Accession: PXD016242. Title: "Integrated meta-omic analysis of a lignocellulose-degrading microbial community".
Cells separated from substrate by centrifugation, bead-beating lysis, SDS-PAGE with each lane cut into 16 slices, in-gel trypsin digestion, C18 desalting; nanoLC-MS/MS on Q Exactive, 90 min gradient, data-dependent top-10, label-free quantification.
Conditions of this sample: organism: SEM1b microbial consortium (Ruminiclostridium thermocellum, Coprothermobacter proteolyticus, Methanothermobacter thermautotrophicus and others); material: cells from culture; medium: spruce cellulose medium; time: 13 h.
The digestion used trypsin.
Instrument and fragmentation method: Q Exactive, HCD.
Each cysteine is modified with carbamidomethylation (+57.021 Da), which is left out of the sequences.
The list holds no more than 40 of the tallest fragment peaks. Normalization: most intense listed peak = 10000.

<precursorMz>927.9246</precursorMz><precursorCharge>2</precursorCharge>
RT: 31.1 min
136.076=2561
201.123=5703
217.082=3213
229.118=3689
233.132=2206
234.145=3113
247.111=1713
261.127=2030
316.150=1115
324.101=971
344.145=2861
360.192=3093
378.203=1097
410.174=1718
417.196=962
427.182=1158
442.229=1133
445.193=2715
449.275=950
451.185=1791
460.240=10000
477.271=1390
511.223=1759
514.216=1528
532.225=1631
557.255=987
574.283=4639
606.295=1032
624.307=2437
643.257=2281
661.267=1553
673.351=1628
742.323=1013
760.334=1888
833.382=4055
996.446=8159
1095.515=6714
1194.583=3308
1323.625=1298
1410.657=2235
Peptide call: DLDTSEVVYCVNPESK
P(correct): 99%
Modifications: only the fixed ones | Monoisotopic mass: 1853.8353 Da | Intensity explained: 79% | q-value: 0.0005 | Source protein: Uncharacterized protein (Cthe_1521, A3DFM0) | Location: 121-136 | Residues the ladder does not order: D1-L2, P13-E14, S15-K16
Ions assigned: 136.076 -> imm. Y; 201.123 -> a2; 217.082 -> internal DT; 229.118 -> b2; 234.145 -> y2; 316.150 -> a3; 324.101 -> internal YC; 344.145 -> b3; 417.196 -> a4; 427.182 -> b4-H2O; 442.229 -> y4-H2O; 445.193 -> b4; 460.240 -> y4; 514.216 -> b5-H2O; 532.225 -> b5; 557.255 -> y5-NH3; 574.283 -> y5; 643.257 -> b6-H2O; 661.267 -> b6; 673.351 -> y6; 742.323 -> b7-H2O; 760.334 -> b7; 833.382 -> y7; 996.446 -> y8; 1095.515 -> y9; 1194.583 -> y10; 1323.625 -> y11; 1410.657 -> y12